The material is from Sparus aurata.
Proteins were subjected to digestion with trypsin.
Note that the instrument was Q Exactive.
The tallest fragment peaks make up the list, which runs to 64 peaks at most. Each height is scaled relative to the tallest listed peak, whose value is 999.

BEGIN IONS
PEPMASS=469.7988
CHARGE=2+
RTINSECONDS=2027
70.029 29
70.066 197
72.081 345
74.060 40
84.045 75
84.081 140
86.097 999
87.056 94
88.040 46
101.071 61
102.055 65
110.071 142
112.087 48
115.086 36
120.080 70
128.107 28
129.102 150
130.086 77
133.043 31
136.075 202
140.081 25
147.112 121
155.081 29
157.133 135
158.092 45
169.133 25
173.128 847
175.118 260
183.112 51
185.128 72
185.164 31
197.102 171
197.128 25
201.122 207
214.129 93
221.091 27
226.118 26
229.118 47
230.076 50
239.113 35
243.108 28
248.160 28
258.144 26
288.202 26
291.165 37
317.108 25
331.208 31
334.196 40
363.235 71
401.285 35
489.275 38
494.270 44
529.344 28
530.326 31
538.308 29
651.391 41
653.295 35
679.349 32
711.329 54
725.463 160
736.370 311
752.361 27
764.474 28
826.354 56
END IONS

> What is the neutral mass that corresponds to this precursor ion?
That works out to 937.583 Da: (m/z − 1.00728) × 2.

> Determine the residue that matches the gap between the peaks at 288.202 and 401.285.
A residue mass of 113.084, that of leucine or isoleucine (L/I), matches the observed gap of 113.083.

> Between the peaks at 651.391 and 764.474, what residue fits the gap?
The gap amounts to 113.083; the matching residue is leucine or isoleucine (L/I) at residue mass 113.084.

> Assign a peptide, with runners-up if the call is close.
GRPVQLIR (near certain)

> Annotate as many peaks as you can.
- y1+ +R, 175.12
- y2+ +I, 288.20
- y3+ +L, 401.29
- y4+ +Q, 529.34
- y6+ +PV, 725.46
- y6++, 363.24
- b2+ +GR, 214.13
- b5+ +PVQ, 538.31
- b6+ +L, 651.39
- b7+ +I, 764.47
- y1-NH3+, 158.09
- b2-NH3+, 197.10
- Imm-P, 70.07
- Imm-V, 72.08
- Imm-Q-NH3, 84.05
- Imm-L/I, 86.10
- Imm-Q, 101.07
- Imm-R-NH3, 112.09

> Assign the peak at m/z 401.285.
The ion y3+ gives the peak at m/z 401.285; it corresponds to the last 3 residues (LIR), charge 1+.